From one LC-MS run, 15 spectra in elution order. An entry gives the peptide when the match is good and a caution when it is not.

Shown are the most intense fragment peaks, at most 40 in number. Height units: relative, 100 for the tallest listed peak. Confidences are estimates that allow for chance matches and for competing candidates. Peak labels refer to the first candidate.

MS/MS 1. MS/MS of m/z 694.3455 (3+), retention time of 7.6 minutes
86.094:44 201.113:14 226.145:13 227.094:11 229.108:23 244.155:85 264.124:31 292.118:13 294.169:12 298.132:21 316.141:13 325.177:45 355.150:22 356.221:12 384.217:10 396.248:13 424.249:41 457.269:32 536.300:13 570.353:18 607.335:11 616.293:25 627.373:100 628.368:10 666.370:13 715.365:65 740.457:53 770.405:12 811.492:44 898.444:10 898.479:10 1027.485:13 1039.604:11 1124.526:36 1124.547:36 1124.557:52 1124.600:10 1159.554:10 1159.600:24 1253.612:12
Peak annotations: 536.300 -> y(4)+ | 607.335 -> y(5)+ +A | 770.405 -> y(6)+ +Y | 898.479 -> y(7)+ +Q | 1124.557 -> y(9)+ +PE | 1253.612 -> y(10)+ +E | 715.365 -> b(6)+ | 86.094 -> imm(L/I)
Plausible peptides:
#1 [+57.0215]-AYPLNVLEPEQYAELFK: 0.35
#2 something unlisted: 0.65

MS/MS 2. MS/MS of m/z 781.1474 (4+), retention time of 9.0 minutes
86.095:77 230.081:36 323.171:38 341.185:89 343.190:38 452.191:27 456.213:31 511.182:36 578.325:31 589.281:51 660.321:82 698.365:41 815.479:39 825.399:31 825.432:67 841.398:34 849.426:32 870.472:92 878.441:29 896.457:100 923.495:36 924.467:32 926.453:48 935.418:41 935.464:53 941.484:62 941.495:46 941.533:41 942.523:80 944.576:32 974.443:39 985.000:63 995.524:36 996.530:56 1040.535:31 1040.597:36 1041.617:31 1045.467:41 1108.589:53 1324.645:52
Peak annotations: 896.457 -> y(8)+ | 995.524 -> y(9)+ +V | 698.365 -> y(13)++ | 849.426 -> y(17)++ | 878.441 -> y(8)-H2O+ | 926.453 -> y(19)-NH3++ | 86.095 -> imm(L/I)
Plausible peptides:
#1 APYTDLPIAVLVNGGSASASEIVAGALQDH[+57.0215]K: 0.30
#2 APYTDLPIAVLVNGGSASASEIVAGALQD[+57.0215]HK: 0.05
#3 something unlisted: 0.65

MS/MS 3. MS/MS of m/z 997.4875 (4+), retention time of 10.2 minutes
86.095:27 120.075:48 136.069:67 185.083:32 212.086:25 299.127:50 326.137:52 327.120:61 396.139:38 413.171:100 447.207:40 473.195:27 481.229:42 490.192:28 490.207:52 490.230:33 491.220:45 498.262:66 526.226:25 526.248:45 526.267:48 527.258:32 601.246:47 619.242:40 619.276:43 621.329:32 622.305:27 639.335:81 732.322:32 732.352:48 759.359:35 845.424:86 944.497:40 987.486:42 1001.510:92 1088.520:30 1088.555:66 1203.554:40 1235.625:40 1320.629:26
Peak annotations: 490.230 -> y(4)+ | 619.276 -> y(5)+ +E | 732.352 -> y(6)+ +L | 845.424 -> y(7)+ +L | 944.497 -> y(8)+ +V | 1001.510 -> y(9)+ +G | 1088.555 -> y(10)+ +S | 1235.625 -> y(11)+ +F | 413.171 -> b(4)+ | 526.267 -> b(5)+ +L | 639.335 -> b(6)+ +I | 473.195 -> y(4)-NH3+ | 601.246 -> y(5)-H2O+ | 621.329 -> b(6)-H2O+ | 498.262 -> a(5)+ | 86.095 -> imm(L/I)
Plausible peptides:
#1 SPNNLIPSYVITNGYRPVADLDSYTFSGVLLENNDK picked at isotope +1: 0.35
#2 SPNNIIPSYVITNGYRPVADLDSYTFSGVLLENNDK picked at isotope +1: 0.35
#3 SPNNLIPSYVITN[+0.9840]GYRPVADLDSYTFSGVLLENNDK: 0.15

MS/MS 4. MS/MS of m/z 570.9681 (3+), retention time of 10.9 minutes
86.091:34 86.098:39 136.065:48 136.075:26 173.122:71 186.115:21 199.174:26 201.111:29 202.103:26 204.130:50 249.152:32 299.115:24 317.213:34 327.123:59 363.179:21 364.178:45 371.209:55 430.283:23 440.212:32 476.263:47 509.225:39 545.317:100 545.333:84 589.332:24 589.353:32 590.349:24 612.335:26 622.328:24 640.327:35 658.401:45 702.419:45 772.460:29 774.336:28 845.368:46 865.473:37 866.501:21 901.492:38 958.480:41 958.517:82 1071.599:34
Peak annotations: 204.130 -> y(1)+ +K[+57.0215] | 317.213 -> y(2)+ +L | 545.333 -> y(4)+ +DL | 658.401 -> y(5)+ +L | 772.460 -> y(6)+ +N | 901.492 -> y(7)+ +E | 958.517 -> y(8)+ +G | 1071.599 -> y(9)+ +L | 364.178 -> b(3)+ +SIY | 640.327 -> b(5)+ +YL | 622.328 -> b(5)-H2O+ | 612.335 -> a(5)+ | 86.098 -> imm(L/I) | 136.075 -> imm(Y)
Plausible peptides:
#1 SIYYLLGENLDLLK[+57.0215]: 0.40
#2 something unlisted: 0.60

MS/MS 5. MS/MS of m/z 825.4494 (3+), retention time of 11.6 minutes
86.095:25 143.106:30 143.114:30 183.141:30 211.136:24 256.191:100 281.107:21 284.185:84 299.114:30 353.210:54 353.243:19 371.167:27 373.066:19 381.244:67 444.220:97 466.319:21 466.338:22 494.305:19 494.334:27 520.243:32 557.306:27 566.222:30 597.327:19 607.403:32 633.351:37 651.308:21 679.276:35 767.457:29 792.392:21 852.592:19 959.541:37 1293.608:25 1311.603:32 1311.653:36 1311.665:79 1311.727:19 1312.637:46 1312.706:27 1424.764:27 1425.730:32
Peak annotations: 633.351 -> y(6)+ | 1311.653 -> y(12)+ | 1424.764 -> y(13)+ +I | 959.541 -> y(18)++ | 444.220 -> b(3)+ +[+57.0215]-ILC[+57.0215] | 557.306 -> b(4)+ +L | 767.457 -> b(6)+ +PL | 494.334 -> int(PLIGI) | 566.222 -> int(PEDSH) | 86.095 -> imm(L/I)
Plausible peptides:
#1 [+57.0215]-ILC[+57.0215]LPLIGIIPEDSHIISATNK: 0.40
#2 something unlisted: 0.60

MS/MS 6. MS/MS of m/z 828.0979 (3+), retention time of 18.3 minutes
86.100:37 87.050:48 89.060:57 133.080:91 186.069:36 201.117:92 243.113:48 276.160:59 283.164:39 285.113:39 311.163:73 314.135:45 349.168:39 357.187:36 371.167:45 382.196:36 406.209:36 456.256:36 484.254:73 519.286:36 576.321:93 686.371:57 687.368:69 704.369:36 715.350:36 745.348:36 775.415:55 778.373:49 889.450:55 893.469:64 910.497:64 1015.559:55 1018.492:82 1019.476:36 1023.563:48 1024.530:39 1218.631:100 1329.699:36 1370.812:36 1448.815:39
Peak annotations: 406.209 -> y(3)+ +M[+57.0215]AK | 519.286 -> y(4)+ +L | 576.321 -> y(5)+ +G | 704.369 -> y(6)+ +Q | 775.415 -> y(7)+ +A | 889.450 -> y(8)+ +N | 1018.492 -> y(9)+ +E | 1218.631 -> y(11)+ +SL | 243.113 -> b(2)+ +QN | 484.254 -> b(4)+ +IQ | 1023.563 -> b(9)+ | 456.256 -> a(4)+ | 371.167 -> int(NAQG)
Plausible peptides:
#1 QNIQLNQALIQSLENAQGLM[+57.0215]AK: 0.65
#2 QNIQLNQALIQSLENAQGLMAK[+57.0215]: 0.05
#3 something unlisted: 0.30

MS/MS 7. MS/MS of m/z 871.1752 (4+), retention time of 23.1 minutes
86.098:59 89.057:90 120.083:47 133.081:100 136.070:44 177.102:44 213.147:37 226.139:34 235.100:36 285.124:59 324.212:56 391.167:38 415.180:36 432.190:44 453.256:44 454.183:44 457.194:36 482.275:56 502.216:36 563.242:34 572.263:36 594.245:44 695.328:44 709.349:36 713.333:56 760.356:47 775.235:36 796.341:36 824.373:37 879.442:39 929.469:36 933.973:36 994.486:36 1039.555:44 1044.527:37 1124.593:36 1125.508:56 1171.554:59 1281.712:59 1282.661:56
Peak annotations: 482.275 -> y(3)+ +H[+57.0215]LR | 713.333 -> y(5)+ +C[+57.0215]A | 1124.593 -> y(9)+ | 1282.661 -> y(11)+ +AS | 933.973 -> y(16)++ | 1171.554 -> b(10)+ | 929.469 -> b(16)++ | 824.373 -> y(6)-NH3+ | 86.098 -> imm(L/I) | 120.083 -> imm(F)
Plausible peptides:
#1 APHFLESFQNYAPLLEVNEASGLLQC[+57.0215]AH[+57.0215]LR: 0.25
#2 APHFLESFQNYAPLLEVNETNGLLQC[+57.0215]AHLR: 0.10
#3 something unlisted: 0.65

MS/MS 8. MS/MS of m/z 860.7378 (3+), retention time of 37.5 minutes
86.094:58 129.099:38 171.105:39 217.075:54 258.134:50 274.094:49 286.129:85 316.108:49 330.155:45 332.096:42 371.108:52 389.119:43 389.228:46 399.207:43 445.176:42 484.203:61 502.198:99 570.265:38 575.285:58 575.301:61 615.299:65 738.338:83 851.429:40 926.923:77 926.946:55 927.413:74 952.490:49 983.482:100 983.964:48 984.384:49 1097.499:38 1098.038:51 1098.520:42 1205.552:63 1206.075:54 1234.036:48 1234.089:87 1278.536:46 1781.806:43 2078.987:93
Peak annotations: 389.228 -> y(3)+ +ELK | 575.301 -> y(5)+ +GE | 851.429 -> y(7)+ +IY | 952.490 -> y(8)+ +T | 1781.806 -> y(14)+ | 926.923 -> y(15)++ +A | 983.482 -> y(16)++ +I | 2078.987 -> y(17)+ +L | 1205.552 -> y(20)++ +DTD | 1234.089 -> y(21)++ +G | 615.299 -> b(6)+ | 1098.520 -> y(9)-NH3+ | 484.203 -> b(5)-H2O+ | 86.094 -> imm(L/I)
Plausible peptides:
#1 LGDTDLIAEVEH[+57.0215]DYTIYGEELK: 0.20
#2 LGDTDLIAEVE[+57.0215]HDYTIYGEELK: 0.05
#3 LGDTDLIAE[+57.0215]VEHDYTIYGEELK: 0.05
#4 LGDTDLIAEVEHD[+57.0215]YTIYGEELK: 0.05
#5 something unlisted: 0.65

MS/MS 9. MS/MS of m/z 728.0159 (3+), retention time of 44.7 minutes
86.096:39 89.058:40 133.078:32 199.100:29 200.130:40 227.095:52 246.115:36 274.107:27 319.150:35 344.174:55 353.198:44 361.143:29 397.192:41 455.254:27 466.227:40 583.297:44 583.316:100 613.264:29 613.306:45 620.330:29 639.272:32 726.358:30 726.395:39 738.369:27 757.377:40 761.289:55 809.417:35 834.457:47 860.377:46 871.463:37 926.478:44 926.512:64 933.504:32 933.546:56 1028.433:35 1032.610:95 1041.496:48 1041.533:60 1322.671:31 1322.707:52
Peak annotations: -
Plausible peptides: no peptide assigned

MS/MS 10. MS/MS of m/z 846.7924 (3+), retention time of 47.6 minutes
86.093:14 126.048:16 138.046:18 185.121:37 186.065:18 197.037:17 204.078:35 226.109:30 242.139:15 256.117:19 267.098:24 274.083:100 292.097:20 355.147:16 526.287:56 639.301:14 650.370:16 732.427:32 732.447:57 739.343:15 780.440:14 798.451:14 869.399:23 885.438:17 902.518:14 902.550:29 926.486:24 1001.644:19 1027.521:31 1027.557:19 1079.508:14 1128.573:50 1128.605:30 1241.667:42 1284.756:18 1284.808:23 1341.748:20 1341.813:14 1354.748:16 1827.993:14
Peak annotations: 526.287 -> y(4)+ | 926.486 -> y(8)+ | 1027.557 -> y(9)+ +T | 1128.605 -> y(10)+ +T | 1241.667 -> y(11)+ +L | 1354.748 -> y(12)+ +L | 1827.993 -> y(17)+ | 86.093 -> imm(L/I)
Plausible peptides:
#1 IALQN[+0.9840]AVSVSSLLLTTEATVHEIK: 0.50
#2 IALQNAVSVSSLLLTTEATVHEIK picked at isotope +1: 0.25
#3 IALQ[+0.9840]NAVSVSSLLLTTEATVHEIK: 0.10

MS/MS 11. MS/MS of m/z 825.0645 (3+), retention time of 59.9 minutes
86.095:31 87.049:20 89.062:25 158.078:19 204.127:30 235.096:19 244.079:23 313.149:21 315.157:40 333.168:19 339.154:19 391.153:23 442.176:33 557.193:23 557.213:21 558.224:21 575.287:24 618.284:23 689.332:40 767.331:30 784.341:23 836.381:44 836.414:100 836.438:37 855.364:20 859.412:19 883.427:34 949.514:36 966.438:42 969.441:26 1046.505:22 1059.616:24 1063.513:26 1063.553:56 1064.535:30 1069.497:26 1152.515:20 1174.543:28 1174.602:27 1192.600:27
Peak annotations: 836.414 -> y(6)+ | 949.514 -> y(7)+ +I | 1063.553 -> y(8)+ +N | 969.441 -> b(9)+ | 1046.505 -> y(8)-NH3+ | 1152.515 -> b(11)-NH3+ | 313.149 -> int(PTN) | 86.095 -> imm(L/I)
Plausible peptides:
#1 NAPTNEDLNVTLQNIFNE[+57.0215]IEK: 0.20
#2 NAPTNEDLNVTLQNIFNEIE[+57.0215]K: 0.15
#3 something unlisted: 0.65

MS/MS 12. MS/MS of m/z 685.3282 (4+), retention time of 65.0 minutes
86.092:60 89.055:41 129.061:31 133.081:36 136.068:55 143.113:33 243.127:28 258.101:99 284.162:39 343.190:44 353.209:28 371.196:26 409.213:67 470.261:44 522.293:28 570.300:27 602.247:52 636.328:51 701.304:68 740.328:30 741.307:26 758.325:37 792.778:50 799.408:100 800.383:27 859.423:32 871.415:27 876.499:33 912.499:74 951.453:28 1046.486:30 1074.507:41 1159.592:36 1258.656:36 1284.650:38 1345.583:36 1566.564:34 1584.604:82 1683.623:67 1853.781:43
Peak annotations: 409.213 -> y(3)+ +FSR | 522.293 -> y(4)+ +I | 799.408 -> y(6)+ +YN | 912.499 -> y(7)+ +L | 1284.650 -> y(11)+ | 602.247 -> b(5)+ | 701.304 -> b(6)+ +V | 758.325 -> b(7)+ +G | 871.415 -> b(8)+ +L | 740.328 -> b(7)-H2O+ | 741.307 -> b(7)-NH3+
Plausible peptides:
#1 [+57.0215]-STQNNVGLYTYGVGTDVLYNIFSR: 0.35
#2 something unlisted: 0.65

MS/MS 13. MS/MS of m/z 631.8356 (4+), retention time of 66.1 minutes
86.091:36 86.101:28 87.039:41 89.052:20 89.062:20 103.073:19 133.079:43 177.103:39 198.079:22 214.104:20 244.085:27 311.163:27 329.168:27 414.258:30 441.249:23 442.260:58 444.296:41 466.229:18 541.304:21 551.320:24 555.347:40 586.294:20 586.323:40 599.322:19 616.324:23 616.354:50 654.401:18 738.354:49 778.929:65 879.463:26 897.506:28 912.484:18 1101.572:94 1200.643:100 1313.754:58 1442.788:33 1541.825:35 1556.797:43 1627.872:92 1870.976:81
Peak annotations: 616.354 -> y(5)+ | 1313.754 -> y(12)+ | 1442.788 -> y(13)+ +E | 778.929 -> y(14)++ +N | 1627.872 -> y(15)+ +A | 1870.976 -> y(17)+ +NE | 442.260 -> b(5)+ | 555.347 -> b(6)+ +L | 897.506 -> b(9)+ +VNE | 599.322 -> y(5)-NH3+
Plausible peptides:
#1 LGSAILVNEANELVGILSDGD[+14.0157]VRR: 0.20
#2 LGSAILVNEANELVGILSDGDVR[+14.0157]R: 0.15
#3 something unlisted: 0.65

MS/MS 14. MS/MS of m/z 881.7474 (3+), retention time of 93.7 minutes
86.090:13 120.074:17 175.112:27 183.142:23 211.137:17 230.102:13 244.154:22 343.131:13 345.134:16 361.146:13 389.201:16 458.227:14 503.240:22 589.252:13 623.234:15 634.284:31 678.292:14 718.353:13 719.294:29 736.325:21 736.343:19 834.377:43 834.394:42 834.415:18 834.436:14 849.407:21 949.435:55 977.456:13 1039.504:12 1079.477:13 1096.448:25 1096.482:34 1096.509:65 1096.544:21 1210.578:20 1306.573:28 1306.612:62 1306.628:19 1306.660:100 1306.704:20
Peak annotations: 834.415 -> y(7)+ | 949.435 -> y(8)+ +D | 1096.509 -> y(9)+ +F | 1306.660 -> y(11)+ +PI | 458.227 -> b(4)+ | 736.325 -> b(6)+ +MF | 849.407 -> b(7)+ +I | 1079.477 -> y(9)-NH3+ | 719.294 -> b(6)-NH3+
Plausible peptides:
#1 ITNEMFIQMTKPIFDSLMNVDR: 0.55
#2 ITNEMFIQMTQPIFDSLMNVDR: 0.30

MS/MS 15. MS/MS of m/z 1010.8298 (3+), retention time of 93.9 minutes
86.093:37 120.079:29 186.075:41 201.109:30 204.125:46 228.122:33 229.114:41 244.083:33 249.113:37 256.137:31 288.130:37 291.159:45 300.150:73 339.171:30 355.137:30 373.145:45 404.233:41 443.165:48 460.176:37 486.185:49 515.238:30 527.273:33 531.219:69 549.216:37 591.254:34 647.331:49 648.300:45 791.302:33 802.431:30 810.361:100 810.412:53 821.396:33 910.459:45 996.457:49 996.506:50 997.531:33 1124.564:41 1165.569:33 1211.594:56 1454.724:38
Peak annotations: 647.331 -> y(5)+ | 810.412 -> y(6)+ +Y | 996.506 -> y(8)+ +SV | 1124.564 -> y(9)+ +Q | 1211.594 -> y(10)+ +S | 648.300 -> b(6)+ | 373.145 -> b(3)-H2O+ | 460.176 -> b(4)-H2O+ | 531.219 -> b(5)-H2O+ | 120.079 -> imm(F)
Plausible peptides:
#1 EFNSAVFTGLVQGIIDQSQSVYNE[+57.0215]LSK: 0.35
#2 something unlisted: 0.65

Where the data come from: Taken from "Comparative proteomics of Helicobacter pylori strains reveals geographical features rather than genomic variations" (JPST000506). Sample details: organism: Helicobacter pylori. Protein cleavage by trypsin.